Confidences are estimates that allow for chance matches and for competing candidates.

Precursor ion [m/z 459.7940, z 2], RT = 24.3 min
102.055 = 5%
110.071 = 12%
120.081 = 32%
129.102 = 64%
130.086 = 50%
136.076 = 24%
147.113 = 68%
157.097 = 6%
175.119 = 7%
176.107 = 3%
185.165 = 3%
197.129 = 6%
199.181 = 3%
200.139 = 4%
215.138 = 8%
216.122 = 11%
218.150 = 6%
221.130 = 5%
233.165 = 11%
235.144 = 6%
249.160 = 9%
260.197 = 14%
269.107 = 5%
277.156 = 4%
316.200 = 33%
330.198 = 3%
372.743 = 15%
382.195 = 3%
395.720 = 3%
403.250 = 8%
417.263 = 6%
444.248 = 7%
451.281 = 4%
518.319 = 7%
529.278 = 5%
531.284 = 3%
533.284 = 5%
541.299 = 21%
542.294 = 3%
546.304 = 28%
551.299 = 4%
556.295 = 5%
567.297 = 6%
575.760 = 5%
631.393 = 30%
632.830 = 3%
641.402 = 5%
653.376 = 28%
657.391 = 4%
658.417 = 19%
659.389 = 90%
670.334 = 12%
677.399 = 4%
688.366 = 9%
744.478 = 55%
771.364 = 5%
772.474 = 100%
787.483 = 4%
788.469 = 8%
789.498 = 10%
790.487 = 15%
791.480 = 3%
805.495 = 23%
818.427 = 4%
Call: LFRELLK
Confidence in the match: very strong
Mods: none; Elemental formula: C44H75N11O10; Mass error: +3.9 ppm; Share of listed intensity explained: 63%; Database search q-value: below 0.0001; Source protein: Purine nucleoside phosphorylase (Celly_0806, F0RCG1); Location: 263-269; Species: Cellulophaga lytica; Precursor neutral mass: 917.573 Da
Assignments: 772.47 is b6; 659.39 is b5; 147.11 is y1; 129.10 is y1-H2O; 744.48 is a6; 130.09 is y1-NH3; 120.08 is imm. F; 631.39 is a5; 546.30 is b4; 805.50 is y6; 260.20 is y2; 233.17 is a2; 788.47 is y6-NH3; 403.25 is y6(2+); 417.26 is b3; 529.28 is b4-NH3; 641.40 is y5-NH3; 102.06 is imm. E; 451.28 is parent-NH3(2+); 787.48 is y6-H2O; 330.20 is b5(2+)

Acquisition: Organisms in this study: Cellulophaga lytica and Pseudosulfitobacter pseudonitzschiae. Recorded for this sample: material: cells from agar colonies; medium: RMAR agar (1.2% agar). Proteolysis was carried out with trypsin. Acquisition: HCD on Orbitrap Exploris 480.